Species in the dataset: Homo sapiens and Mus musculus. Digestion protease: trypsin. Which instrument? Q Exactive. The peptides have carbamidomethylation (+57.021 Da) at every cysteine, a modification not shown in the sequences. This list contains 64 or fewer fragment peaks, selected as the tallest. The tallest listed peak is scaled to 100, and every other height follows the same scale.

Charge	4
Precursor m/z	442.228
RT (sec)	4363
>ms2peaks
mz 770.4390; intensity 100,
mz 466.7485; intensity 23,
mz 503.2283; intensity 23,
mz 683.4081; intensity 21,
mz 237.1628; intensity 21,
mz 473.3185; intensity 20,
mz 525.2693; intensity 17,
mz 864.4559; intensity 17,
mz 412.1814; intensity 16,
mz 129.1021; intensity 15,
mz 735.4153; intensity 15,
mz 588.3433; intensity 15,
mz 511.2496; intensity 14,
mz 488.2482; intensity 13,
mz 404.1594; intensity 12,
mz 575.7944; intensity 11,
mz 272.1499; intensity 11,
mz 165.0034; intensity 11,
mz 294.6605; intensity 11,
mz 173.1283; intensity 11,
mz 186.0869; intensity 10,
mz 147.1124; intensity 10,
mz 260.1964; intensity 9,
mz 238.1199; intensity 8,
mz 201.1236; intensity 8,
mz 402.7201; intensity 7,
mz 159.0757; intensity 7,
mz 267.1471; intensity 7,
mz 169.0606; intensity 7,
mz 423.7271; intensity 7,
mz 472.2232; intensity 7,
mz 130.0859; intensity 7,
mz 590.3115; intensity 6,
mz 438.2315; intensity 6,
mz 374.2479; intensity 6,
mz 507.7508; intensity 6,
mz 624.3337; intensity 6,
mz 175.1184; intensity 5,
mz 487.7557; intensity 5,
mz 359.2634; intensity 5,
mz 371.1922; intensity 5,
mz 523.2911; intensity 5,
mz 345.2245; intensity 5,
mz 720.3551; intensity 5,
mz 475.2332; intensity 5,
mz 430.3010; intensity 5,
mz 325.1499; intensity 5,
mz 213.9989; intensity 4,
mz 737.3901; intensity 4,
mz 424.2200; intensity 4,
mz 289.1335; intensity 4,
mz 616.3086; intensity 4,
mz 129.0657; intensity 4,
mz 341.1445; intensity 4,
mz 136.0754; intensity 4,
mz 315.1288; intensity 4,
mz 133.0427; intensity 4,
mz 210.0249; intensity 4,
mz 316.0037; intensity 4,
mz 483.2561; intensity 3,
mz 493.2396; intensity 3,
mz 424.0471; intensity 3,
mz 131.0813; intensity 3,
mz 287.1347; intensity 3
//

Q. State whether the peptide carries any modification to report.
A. No, nothing to report.

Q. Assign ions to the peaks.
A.
- b4, 503.23
- y4++, 237.16
- y4, 473.32
- y9++, 525.27
- y7, 864.46
- y1-H2O, 129.10
- y6, 735.42
- y5, 588.34
- y8-NH3++, 488.25
- b3, 404.16
- y10++, 575.79
- y1, 147.11
- y2-NH3, 201.12
- y7-H2O++, 423.73
- y1-NH3, 130.09
- y3, 374.25
- y8-H2O++, 487.76
- a4, 475.23
- y7-NH3++, 424.22
- b2, 289.13
- b5, 616.31
- GQE internal, 315.13
- a1, 133.04
- TGQ internal, 287.13

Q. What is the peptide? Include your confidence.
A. CKDVLTGQEFDVRAK, probability 99%

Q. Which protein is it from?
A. Glycerol-3-phosphate dehydrogenase, mitochondrial (GPD2, P43304, Homo sapiens), residues 270 to 284 (other genes whose proteins hold it: 1).

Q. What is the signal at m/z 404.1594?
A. It is b3 at m/z 404.1594: the first 3 residues (CKD), charge 1+.

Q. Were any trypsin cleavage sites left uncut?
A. Number missed: 2, directly after K2 and R13.

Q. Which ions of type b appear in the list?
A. b2, b3, b4 and b5.